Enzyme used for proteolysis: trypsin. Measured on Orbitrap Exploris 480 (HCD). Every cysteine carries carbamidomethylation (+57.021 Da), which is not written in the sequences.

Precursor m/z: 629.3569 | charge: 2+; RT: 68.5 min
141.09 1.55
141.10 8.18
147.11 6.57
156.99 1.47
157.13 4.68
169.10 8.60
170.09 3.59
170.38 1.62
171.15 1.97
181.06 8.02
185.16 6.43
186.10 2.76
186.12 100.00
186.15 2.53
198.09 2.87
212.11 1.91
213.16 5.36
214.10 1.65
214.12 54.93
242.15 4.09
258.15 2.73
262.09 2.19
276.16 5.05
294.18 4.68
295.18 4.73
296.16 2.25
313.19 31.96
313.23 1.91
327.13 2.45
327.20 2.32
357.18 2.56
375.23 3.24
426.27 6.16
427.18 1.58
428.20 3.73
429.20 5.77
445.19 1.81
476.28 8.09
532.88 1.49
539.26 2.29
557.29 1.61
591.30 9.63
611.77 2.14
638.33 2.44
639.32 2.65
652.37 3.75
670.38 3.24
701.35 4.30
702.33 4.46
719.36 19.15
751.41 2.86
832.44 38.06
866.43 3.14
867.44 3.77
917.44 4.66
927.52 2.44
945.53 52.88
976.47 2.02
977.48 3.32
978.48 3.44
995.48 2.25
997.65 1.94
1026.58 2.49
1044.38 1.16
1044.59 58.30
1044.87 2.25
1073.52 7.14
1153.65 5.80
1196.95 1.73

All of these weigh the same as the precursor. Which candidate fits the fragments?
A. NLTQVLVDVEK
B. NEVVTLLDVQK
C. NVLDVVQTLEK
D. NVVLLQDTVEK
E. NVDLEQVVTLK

The answer is D. Count of matched b and y ions: 3 for A, 1 for B, 5 for C, 12 for D and 3 for E.

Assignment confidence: 0.99
Identified fragments:
147.11,y1+
276.16,y2+
375.23,y3+
476.28,y4+
591.30,y5+
719.36,y6+
832.44,y7+
945.53,y8+
1044.59,y9+
214.12,b2+
313.19,b3+
426.27,b4+
258.15,y2-H2O+
701.35,y6-H2O+
702.33,y6-NH3+
927.52,y8-H2O+
1026.58,y9-H2O+
296.16,b3-NH3+
186.12,a2+
185.16,int. VL-CO
213.16,int. VL
242.15,int. LQ
357.18,int. LQD